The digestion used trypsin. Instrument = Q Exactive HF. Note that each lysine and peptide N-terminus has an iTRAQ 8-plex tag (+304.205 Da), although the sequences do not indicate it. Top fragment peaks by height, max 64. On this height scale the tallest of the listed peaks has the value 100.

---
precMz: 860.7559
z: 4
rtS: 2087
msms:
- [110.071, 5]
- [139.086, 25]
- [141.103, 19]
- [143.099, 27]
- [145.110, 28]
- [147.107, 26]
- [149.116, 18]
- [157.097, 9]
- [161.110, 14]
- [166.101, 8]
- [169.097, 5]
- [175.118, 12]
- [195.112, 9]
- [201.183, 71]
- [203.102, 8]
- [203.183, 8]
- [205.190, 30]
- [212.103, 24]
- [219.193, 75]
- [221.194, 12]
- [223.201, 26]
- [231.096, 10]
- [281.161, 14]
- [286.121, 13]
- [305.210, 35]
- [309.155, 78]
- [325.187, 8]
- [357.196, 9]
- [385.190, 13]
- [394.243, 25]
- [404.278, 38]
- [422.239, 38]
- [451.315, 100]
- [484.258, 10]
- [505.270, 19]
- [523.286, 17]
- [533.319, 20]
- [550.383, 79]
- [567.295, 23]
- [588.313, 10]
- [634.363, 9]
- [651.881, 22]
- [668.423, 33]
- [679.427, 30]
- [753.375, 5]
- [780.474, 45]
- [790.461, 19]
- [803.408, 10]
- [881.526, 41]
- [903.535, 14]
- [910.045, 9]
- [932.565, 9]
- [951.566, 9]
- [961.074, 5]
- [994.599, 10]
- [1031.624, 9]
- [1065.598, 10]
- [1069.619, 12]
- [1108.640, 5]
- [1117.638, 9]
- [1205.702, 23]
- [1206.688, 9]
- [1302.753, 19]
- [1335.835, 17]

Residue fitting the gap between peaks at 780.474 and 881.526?
Here the gap is 101.052, a match for threonine (T) with its residue mass of 101.048.

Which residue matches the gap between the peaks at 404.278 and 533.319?
The peaks are 129.041 apart, matching glutamate (E) with residue mass 129.043.

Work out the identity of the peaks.
451.315 -> y(1); 550.383 -> y(2); 679.427 -> y(3); 780.474 -> y(4); 881.526 -> y(5); 994.599 -> y(6); 1108.640 -> y(7); 1205.702 -> y(8); 1302.753 -> y(9); 651.881 -> y(9)++; 404.278 -> b(1); 533.319 -> b(2); 634.363 -> b(3); 790.461 -> b(5); 903.535 -> b(6); 1335.835 -> b(7); 668.423 -> b(7)++; 910.045 -> b(12)++; 1069.619 -> b(15)++; 951.566 -> b(13)-H2O++; 286.121 -> internal PGM; 309.155 -> internal PPN; 325.187 -> internal PNL; 385.190 -> internal PGMV; 422.239 -> internal PPNL; 484.258 -> internal PGMVV; 523.286 -> internal PPNLT; 305.210 -> intact tag

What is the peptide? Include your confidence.
- VETGVLKPGMVVTFAPPNLTTEVK 0.99

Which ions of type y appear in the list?
y1, y2, y3, y4, y5, y6, y7, y8 and y9.

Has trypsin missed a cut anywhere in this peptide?
None.